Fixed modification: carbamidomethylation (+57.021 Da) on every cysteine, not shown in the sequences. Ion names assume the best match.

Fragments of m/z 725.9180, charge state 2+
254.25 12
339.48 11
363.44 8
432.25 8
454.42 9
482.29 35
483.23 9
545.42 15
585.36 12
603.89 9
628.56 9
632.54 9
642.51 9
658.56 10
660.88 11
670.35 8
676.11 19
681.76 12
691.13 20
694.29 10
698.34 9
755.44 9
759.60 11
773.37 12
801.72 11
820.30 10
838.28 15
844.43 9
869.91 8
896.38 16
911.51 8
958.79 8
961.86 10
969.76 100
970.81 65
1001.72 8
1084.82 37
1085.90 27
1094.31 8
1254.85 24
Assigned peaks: 432.25 = y3 | 545.42 = y4 | 658.56 = y5 | 759.60 = y6 | 969.76 = y8 | 1084.82 = y9 | 1254.85 = y11 | 254.25 = b3 | 482.29 = b5 | 1001.72 = b10-H2O | 454.42 = a5 | 483.23 = b5 M+1 | 970.81 = y8 M+1 | 1085.90 = y9 M+1
Leading candidate: PVGLDPITLLQER [almost certain]
Calculated monoisotopic mass: 1449.8191 Da; Bonds covered: 8 of 12; Source protein: ATP-dependent helicase brm (brm, P25439)

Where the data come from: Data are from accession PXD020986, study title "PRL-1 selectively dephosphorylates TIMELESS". Derived from Drosophila melanogaster. Experimental condition: strain: S2; material: cells, immunoprecipitated gel band. The protease here was trypsin. Instrument used: LTQ Orbitrap Elite. Fragmentation used: CID. Expect fragment mass errors of up to 0.5 m/z.